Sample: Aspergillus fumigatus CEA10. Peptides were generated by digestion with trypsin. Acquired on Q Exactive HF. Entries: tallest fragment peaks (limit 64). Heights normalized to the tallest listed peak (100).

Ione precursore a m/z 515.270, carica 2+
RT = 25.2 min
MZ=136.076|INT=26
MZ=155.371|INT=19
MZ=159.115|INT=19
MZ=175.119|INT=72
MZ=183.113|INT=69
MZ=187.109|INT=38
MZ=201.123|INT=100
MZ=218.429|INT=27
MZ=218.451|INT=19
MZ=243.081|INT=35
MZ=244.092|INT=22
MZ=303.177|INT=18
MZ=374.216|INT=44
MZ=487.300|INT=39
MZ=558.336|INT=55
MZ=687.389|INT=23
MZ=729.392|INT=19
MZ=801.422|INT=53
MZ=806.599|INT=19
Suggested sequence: EVNEALAQR (prob. 0.99)
Modifications: none
Elemental formula: C42H72N14O16
Theoretical neutral mass: 1028.5251 Da
Bonds covered: 6 of 8
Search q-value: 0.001
Protein: valine--tRNA ligase (CYT20, A0A229WRL7)
Species: Aspergillus fumigatus
Annotation:
- 175.119: y1
- 201.123: a2
- 244.092: internal NE
- 303.177: y2
- 374.216: y3
- 487.300: y4
- 558.336: y5
- 801.422: y7